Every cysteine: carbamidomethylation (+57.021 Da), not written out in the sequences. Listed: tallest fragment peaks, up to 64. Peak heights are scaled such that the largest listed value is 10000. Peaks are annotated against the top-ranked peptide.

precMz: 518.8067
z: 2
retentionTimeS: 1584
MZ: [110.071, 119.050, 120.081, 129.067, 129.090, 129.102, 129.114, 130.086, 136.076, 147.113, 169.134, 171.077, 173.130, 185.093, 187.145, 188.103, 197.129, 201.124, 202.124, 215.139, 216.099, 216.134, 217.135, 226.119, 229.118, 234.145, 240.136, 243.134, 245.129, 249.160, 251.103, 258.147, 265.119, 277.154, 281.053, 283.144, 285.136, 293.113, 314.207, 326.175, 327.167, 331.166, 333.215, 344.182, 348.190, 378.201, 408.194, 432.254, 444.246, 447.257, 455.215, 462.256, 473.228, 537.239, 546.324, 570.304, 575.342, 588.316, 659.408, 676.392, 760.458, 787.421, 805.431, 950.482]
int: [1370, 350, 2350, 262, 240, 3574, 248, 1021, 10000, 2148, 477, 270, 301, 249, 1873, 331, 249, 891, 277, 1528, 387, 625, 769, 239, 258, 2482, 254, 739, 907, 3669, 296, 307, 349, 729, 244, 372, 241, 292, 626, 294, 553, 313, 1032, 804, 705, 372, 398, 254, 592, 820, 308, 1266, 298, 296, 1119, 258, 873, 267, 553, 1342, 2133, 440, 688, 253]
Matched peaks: y1 +K (147.113) | y2 +S (234.145) | y3 +N (348.190) | y4 +V (447.257) | y5 +V (546.324) | y6 +I (659.408) | y7 +T (760.458) | b2 +YI (277.154) | b3 +T (378.201) | y1-H2O (129.102) | y1-NH3 (130.086) | y2-H2O (216.134) | a2 (249.160) | internal IT-CO (187.145) | internal IT-H2O (197.129) | internal IT (215.139) | internal TIV (314.207) | imm(Y) (136.076)
Potential peptides:
1. YITIVVNSK (confidence 0.99)
Mods: none
Formula: C48H81N11O14
Monoisotopic mass: 1035.5964 Da
Precursor mass error: +2.3 ppm
Share of listed intensity explained: 59%
Bond coverage: 7 of 8
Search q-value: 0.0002
Observed mass: 1035.599 Da
Stretches of unproven order: Y1-I2
Another precursor seems to contribute: NTKPFYETIEVSK (3+, m/z 519.27): b2 (216.099) | y3 (333.215) | y4 (462.256) | y5 (575.342) | b5 (588.316) | y6 (676.392) | y7 (805.431)

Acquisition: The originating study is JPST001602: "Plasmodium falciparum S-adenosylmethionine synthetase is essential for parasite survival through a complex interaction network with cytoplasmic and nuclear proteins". Sample details: organism: Plasmodium falciparum; strain: NF54; extract: streptavidin pull-down of biotinylated proteins; method: nanoLC-MS/MS Orbitrap Exploris 480 DDA positive mode. Digest: trypsin. Fragmentation was carried out by HCD.